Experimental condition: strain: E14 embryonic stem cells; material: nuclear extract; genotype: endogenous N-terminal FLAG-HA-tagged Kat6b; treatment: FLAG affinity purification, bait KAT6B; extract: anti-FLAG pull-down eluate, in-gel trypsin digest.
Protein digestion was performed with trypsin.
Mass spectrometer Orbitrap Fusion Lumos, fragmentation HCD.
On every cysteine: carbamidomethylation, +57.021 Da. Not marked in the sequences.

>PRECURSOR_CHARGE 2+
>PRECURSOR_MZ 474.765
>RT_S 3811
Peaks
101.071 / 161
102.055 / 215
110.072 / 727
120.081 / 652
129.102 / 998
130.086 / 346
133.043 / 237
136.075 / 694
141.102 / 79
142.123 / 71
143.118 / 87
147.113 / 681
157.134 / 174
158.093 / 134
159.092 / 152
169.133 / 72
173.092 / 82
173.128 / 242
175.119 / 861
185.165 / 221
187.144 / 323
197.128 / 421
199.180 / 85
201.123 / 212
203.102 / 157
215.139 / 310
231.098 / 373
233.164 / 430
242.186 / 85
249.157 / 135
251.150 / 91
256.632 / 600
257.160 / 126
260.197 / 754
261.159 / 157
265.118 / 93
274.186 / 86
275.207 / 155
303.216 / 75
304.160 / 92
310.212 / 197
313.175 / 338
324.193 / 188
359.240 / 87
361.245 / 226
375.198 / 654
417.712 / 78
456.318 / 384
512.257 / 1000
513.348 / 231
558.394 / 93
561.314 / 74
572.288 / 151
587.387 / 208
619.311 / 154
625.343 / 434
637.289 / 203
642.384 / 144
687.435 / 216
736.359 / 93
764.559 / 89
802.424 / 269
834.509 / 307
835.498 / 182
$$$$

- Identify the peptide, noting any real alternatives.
  [Gln->pyro-Glu]-QLVIHAER
Confidence: 99%

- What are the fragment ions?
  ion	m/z
y(4)	512.26
y(1)	175.12
imm(H)	110.07
y(3)	375.20
y(4)²⁺	256.63
y(5)	625.34
a(2)	197.13
y(5)²⁺	313.18
imm(E)	102.06
b(3)	324.19
imm(Q)	101.07
y(1)-NH3	158.09
y(2)	304.16